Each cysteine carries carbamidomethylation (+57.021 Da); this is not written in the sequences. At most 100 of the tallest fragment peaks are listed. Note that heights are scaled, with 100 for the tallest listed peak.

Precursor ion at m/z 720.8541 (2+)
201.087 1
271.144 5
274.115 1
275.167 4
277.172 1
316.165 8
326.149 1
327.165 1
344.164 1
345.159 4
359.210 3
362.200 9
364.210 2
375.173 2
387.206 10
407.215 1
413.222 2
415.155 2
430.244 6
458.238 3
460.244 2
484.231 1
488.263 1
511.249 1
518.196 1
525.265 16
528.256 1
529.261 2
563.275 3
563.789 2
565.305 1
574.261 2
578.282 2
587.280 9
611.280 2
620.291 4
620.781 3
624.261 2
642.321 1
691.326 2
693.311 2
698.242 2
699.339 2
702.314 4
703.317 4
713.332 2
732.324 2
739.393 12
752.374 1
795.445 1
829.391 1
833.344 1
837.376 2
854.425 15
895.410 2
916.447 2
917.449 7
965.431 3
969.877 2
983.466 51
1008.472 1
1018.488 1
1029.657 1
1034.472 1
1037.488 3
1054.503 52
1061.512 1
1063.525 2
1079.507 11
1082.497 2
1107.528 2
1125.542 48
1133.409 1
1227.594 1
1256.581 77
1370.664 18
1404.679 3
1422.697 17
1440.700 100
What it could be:
* ALMAAEDK[hydroxyisobutyryl]YSQK (very likely)
Monoisotopic mass: 1439.6966 Da
Error: -2.1 ppm
Bonds covered: 9 of 11
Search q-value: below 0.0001
Protein: Tropomyosin 1, alpha (Tpm1, Q8BP43)
Organism: Mus musculus
Neutral mass: 1439.694 Da
Order not fixed by the main ion series: A1-L2, Q11-K12
Peak annotations:
mz,ion
275.167,y2 +QK
362.200,y3 +S
525.265,y4 +Y
739.393,y5 +K[hydroxyisobutyryl]
854.425,y6 +D
983.466,y7 +E
1054.503,y8 +A
1125.542,y9 +A
563.275,y9++
1256.581,y10 +M
316.165,b3 +ALM
387.206,b4 +A
458.238,b5 +A
587.280,b6 +E
702.314,b7 +D
916.447,b8 +K[hydroxyisobutyryl]
1079.507,b9 +Y
1037.488,y8-NH3
1107.528,y9-H2O
359.210,a4
430.244,a5
1440.700,prec
201.087,int(AE)

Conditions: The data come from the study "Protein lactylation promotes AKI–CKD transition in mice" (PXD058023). The sample under study is from Mus musculus. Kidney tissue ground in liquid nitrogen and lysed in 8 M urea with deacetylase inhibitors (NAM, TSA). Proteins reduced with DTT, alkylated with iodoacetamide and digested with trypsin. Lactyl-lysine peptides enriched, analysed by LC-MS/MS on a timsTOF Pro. Sample conditions: material: kidney. The peptides come from proteins digested with trypsin. Instrument: timsTOF Pro. Fragment peaks have been charge-reduced to 1+ wherever their charge could be determined.